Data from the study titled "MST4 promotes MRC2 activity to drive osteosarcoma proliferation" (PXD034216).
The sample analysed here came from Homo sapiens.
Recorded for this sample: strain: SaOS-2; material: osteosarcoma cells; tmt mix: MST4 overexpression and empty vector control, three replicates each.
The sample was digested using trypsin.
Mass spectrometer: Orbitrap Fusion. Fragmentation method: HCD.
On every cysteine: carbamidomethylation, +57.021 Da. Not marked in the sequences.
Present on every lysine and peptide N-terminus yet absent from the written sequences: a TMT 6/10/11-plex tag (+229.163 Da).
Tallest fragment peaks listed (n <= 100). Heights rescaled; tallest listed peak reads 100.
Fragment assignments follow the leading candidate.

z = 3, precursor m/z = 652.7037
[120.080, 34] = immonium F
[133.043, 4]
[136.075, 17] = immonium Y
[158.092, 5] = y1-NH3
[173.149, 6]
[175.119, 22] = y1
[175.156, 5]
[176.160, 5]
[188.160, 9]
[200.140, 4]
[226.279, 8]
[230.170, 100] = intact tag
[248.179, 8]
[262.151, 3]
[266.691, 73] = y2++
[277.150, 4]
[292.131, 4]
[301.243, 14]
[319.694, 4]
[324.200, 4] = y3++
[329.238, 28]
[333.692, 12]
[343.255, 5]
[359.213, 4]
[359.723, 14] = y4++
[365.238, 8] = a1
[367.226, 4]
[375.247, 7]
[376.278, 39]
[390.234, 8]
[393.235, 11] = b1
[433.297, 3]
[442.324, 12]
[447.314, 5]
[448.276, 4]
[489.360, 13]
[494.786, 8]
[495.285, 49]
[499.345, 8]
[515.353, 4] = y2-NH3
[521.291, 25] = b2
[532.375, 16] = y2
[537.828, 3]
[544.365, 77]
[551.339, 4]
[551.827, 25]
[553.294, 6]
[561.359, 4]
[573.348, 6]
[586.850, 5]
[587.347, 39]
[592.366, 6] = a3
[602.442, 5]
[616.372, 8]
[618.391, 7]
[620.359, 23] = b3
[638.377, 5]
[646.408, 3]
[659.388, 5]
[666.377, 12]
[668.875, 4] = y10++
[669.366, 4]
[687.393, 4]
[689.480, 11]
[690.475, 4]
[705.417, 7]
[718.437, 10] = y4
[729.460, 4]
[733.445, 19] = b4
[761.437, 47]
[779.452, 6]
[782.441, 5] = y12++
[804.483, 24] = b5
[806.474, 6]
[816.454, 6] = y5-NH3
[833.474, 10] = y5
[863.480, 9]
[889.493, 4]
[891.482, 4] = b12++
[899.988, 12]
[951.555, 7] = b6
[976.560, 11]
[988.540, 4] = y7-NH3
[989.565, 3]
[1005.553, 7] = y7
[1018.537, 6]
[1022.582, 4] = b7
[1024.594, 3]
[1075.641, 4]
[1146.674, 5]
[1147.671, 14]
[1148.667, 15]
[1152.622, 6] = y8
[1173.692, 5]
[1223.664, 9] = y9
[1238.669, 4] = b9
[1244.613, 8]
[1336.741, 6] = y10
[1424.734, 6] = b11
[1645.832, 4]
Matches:
#1 YQVLAFATDADKR (0.99)
Mods: only the fixed ones
Elemental formula: C83[13C]8H144N20[15N]2O25
Calculated mass: 1955.0882 Da
Precursor error: +0.5 ppm
Share of listed intensity explained: 42%
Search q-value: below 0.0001
Source protein: Protein PTHB1 (BBS9, Q3SYG4)
Location: 207-219
Stretches of unproven order: none